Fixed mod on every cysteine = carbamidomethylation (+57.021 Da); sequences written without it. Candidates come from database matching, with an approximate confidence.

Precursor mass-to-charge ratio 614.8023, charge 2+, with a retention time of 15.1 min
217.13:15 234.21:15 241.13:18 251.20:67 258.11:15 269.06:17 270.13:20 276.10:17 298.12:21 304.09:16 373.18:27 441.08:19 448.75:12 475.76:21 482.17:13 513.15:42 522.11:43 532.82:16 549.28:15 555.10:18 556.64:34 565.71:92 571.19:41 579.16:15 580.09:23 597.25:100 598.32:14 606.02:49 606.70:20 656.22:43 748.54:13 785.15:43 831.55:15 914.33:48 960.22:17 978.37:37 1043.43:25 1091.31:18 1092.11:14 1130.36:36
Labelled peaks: 482.17 (y4); 748.54 (y6 +HE); 978.37 (y8 +TE); 251.20 (b2 +IH); 606.02 (precursor-18(2+))
Proposed sequence: IHTEHEAYTK 90%
Modifications: none
Molecular formula: C54H81N15O18
Calculated monoisotopic mass: 1227.5884 Da
Precursor error: +1.3 ppm
Explained intensity: 16%
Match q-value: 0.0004
Taxon: Bacillus subtilis
Observed mass: 1227.590 Da
Order taken from the database: I1-H2, T3-E4, H5-E6, A7-K10

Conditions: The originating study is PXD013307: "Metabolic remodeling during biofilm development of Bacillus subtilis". The biological material was derived from Bacillus subtilis subsp. subtilis NCIB 3610 = ATCC 6051 = DSM 10. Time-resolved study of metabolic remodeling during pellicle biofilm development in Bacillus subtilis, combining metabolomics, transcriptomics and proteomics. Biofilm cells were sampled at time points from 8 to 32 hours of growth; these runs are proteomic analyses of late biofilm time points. Recorded for this sample: strain: NCIB 3610; material: pellicle biofilm cells; time: 32 h. Digested with trypsin. Method used for fragmentation: HCD. MS2 resolution: low (0.5 m/z tolerance).